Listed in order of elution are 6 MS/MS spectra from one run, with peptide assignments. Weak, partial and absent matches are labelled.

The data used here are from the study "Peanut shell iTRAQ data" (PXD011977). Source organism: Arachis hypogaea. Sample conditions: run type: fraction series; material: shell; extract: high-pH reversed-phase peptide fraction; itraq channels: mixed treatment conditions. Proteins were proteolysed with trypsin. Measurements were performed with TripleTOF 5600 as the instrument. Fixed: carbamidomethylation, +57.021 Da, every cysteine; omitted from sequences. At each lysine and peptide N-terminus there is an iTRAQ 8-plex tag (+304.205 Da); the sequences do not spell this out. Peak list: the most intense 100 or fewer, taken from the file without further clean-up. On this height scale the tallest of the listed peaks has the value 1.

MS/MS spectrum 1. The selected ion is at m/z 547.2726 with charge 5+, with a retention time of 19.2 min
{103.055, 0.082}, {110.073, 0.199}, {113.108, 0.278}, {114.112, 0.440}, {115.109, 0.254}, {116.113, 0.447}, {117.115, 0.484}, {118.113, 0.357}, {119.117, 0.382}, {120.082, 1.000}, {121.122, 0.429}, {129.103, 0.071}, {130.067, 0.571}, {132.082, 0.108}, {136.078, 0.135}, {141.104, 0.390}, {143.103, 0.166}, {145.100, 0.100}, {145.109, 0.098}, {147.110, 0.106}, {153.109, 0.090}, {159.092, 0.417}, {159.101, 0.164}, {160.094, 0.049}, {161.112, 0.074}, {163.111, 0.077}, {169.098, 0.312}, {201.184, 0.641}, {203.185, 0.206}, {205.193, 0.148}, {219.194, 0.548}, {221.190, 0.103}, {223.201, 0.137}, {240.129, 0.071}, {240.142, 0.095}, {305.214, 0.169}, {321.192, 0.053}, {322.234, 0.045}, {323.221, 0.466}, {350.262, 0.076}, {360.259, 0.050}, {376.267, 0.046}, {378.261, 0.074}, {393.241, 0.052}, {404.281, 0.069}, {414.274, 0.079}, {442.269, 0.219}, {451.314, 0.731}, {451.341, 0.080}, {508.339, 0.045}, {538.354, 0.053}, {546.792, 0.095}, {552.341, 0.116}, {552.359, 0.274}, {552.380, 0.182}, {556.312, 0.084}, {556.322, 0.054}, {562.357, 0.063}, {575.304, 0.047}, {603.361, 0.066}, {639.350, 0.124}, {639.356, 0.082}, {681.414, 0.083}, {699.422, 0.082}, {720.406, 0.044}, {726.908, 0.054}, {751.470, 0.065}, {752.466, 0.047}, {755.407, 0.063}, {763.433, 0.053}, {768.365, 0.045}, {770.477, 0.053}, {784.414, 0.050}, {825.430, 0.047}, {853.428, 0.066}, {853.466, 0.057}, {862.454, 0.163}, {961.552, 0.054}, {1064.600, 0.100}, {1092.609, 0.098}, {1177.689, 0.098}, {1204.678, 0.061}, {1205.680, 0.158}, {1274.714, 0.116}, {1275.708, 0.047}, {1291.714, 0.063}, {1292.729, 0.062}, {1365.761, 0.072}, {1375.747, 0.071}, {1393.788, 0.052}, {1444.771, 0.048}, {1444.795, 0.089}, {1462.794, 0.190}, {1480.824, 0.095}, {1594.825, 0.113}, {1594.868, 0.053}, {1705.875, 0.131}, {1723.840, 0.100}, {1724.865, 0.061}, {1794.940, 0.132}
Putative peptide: unassigned
Neutral mass: 2731.327 Da

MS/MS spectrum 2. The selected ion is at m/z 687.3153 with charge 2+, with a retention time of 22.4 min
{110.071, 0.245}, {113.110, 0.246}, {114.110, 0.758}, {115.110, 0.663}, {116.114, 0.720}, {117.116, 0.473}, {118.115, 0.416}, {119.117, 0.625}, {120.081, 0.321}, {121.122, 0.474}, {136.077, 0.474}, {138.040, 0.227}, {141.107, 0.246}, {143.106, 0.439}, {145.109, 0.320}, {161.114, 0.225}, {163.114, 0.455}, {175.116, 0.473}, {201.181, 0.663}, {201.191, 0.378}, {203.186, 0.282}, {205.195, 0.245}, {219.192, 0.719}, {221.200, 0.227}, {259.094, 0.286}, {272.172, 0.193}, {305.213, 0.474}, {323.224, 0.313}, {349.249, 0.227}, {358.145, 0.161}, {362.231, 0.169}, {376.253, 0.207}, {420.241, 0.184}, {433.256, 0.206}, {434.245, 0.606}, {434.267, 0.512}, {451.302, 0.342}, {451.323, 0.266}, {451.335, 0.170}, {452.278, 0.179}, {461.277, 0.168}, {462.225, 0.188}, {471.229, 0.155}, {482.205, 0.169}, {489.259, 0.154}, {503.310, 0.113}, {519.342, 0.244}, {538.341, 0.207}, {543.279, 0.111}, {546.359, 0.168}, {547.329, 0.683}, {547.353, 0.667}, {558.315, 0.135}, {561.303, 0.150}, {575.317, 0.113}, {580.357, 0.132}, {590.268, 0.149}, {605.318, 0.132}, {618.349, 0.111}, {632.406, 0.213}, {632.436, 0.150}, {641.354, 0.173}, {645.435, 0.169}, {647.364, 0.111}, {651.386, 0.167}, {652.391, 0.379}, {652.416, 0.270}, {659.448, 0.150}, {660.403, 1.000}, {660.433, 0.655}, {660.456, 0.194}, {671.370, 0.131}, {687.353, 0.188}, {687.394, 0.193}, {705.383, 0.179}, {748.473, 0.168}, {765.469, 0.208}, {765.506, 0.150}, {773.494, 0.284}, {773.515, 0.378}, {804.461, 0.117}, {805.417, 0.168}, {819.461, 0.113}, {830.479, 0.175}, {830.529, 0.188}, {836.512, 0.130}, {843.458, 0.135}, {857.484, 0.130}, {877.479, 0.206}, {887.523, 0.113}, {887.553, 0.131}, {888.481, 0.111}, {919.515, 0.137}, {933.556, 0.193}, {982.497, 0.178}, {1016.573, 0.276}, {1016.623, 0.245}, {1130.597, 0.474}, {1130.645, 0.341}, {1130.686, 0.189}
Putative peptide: unknown
Neutral mass: 1372.616 Da

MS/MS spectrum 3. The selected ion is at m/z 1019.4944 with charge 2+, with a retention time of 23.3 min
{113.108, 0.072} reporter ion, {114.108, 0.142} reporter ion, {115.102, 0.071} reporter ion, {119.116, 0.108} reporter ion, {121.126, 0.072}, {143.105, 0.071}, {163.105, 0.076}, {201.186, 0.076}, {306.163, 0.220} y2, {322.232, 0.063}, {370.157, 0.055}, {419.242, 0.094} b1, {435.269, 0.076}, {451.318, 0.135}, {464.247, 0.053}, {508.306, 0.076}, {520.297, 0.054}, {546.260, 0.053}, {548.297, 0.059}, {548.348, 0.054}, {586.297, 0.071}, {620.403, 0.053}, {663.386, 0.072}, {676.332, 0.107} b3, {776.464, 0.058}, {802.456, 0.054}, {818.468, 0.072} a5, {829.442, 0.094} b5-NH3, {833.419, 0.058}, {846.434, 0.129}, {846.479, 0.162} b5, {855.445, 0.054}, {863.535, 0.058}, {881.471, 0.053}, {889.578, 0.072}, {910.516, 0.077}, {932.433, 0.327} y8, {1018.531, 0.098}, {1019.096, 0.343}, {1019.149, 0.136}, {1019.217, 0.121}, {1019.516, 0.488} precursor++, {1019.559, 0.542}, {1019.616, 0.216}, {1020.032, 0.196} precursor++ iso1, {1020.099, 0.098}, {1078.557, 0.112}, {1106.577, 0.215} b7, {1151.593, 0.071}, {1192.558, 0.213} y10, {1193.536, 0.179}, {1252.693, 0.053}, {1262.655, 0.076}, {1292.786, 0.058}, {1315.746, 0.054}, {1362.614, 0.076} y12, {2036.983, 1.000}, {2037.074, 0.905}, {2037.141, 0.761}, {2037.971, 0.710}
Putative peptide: NQEGLPYPPGPYDMR
Assignment confidence: 0.85
Modifications: only the fixed ones; Calculated mass: 2036.9933 Da; Intensity explained: 27%; Neutral mass: 2036.974 Da

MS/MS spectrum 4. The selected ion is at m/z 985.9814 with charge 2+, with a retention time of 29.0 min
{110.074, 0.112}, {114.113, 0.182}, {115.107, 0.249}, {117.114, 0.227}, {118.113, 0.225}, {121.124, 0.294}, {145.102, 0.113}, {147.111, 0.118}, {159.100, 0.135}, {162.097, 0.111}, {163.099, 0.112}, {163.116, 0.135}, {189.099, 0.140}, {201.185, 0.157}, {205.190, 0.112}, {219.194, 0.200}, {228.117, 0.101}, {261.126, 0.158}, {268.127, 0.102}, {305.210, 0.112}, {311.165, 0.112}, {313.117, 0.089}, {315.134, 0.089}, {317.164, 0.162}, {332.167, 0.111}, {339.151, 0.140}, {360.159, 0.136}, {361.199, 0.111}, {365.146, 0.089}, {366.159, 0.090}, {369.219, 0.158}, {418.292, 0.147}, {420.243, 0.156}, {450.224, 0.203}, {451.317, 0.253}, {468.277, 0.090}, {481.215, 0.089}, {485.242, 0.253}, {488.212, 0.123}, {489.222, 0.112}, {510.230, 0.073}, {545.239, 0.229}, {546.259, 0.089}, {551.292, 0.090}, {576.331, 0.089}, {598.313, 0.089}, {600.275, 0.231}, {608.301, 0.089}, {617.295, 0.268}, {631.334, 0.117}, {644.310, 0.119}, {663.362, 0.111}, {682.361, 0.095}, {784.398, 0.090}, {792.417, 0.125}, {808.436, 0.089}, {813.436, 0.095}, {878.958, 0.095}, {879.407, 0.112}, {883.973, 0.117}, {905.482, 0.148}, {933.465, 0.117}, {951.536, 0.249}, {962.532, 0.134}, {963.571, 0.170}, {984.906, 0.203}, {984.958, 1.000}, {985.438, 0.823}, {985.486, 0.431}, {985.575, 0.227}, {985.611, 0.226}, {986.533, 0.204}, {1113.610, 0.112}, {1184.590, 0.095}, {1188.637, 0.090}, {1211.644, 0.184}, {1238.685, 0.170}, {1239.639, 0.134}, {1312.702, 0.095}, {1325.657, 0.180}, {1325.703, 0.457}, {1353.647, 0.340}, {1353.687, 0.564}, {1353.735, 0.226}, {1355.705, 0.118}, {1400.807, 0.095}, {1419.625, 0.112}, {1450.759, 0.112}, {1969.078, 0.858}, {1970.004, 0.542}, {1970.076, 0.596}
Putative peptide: none found
Neutral mass: 1969.948 Da

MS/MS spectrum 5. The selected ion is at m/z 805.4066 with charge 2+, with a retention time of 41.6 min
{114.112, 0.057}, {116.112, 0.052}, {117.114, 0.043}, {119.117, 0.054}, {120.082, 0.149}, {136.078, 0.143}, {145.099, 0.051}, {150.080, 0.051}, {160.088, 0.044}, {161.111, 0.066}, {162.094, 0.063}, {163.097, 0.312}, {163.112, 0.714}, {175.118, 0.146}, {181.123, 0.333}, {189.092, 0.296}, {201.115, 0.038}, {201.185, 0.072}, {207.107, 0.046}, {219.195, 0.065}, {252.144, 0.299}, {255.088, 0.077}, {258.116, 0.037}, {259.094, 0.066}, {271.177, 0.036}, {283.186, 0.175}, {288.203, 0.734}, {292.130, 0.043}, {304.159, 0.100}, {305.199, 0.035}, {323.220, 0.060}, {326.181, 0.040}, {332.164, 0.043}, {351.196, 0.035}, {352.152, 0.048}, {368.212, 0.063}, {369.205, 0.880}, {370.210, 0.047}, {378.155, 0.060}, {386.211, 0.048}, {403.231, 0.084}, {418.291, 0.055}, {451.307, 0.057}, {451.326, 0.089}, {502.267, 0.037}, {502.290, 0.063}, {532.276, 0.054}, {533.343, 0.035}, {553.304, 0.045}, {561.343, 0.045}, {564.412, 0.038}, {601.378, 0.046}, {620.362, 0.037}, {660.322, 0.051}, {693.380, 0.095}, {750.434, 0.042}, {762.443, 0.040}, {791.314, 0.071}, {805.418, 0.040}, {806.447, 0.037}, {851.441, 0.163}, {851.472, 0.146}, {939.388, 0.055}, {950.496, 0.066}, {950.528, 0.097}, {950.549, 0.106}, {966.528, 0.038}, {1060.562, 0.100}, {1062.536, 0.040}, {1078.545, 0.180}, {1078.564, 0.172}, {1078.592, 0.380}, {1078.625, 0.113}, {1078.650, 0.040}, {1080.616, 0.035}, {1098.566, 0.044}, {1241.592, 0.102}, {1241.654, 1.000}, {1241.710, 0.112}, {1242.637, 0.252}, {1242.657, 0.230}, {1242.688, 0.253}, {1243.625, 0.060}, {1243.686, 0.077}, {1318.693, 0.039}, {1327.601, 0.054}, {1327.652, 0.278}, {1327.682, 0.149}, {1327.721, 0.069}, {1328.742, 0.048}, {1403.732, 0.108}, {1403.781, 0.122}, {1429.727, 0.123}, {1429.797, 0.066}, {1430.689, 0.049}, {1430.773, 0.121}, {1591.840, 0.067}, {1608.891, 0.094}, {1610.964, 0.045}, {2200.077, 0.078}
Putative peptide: no confident match
Neutral mass: 1608.799 Da

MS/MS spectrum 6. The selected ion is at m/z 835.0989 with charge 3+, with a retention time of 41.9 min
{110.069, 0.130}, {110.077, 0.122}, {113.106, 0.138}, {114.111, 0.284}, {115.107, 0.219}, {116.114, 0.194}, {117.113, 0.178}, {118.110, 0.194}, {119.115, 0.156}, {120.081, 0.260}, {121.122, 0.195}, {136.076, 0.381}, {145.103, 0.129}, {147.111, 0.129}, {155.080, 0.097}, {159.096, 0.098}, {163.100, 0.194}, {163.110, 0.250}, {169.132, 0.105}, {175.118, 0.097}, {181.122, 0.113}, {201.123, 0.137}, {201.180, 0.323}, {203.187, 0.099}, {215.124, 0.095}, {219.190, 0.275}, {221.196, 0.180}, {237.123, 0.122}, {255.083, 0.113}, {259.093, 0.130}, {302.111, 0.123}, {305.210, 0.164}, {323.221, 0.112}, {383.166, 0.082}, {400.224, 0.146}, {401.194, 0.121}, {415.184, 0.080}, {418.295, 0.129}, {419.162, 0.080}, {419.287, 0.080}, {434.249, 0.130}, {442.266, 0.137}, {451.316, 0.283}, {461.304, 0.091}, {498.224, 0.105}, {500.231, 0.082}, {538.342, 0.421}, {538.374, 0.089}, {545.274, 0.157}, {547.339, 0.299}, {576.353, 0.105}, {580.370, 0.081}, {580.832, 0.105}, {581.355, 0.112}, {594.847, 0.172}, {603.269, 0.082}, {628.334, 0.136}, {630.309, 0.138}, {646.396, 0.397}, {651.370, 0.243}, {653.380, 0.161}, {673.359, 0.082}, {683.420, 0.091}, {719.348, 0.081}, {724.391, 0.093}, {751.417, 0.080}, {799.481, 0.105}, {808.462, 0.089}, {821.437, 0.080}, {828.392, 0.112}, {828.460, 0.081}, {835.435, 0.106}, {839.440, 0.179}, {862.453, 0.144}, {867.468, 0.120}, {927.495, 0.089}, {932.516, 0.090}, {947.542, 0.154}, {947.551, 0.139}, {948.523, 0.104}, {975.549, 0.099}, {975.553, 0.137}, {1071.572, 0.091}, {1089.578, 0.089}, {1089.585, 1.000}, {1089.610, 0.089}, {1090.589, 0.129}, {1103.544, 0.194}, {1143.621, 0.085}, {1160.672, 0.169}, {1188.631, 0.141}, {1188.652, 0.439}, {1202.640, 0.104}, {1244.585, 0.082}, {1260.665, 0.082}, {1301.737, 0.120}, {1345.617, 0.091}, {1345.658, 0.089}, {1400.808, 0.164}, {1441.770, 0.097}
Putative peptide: none found
Neutral mass: 2502.275 Da